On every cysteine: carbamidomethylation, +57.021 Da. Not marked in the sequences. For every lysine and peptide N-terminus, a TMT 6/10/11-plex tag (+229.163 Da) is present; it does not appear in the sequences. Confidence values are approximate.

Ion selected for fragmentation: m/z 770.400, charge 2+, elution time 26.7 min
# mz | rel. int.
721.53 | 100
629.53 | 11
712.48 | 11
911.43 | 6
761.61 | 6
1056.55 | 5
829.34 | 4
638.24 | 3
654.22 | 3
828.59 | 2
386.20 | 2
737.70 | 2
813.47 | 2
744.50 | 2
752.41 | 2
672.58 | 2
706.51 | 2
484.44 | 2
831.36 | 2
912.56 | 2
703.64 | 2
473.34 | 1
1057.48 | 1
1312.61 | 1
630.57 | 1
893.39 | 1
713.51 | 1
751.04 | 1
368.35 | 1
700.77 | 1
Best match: SS[Phospho]PQSDKPR
Estimated probability: 0.90
Close rivals: S[Phospho]SPQSDKPR (0.10)
The site of the modification is ambiguous.
Theoretical neutral mass: 1538.7860 Da | Protein match: Disabled homolog 1 (Dab1, P97318) | Species: Mus musculus | Observed mass: 1538.785 Da | Stretches of unproven order: S1-S2, P3-S5, K7-R9
Fragment assignments, taking the likeliest candidate: 386.20 = b2-H3PO4; 629.53 = y3; 630.57 = y3 13C; 721.53 = precursor-H3PO4 2+; 744.50 = y4; 761.61 = precursor-H2O 2+; 911.43 = b6; 912.56 = b6 13C; 1056.55 = y7; 1057.48 = y7 13C

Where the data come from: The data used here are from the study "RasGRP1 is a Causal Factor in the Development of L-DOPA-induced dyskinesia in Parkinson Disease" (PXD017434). Origin (species): Mus musculus. Sample details: material: striatum; treatment: L-DOPA; extract: phosphopeptide enrichment (Fe-NTA). The enzyme used for digestion was trypsin. The fragmentation method was CID, and the measurements were made on Orbitrap Fusion. Fragment masses are of low resolution, good to about 0.5 m/z.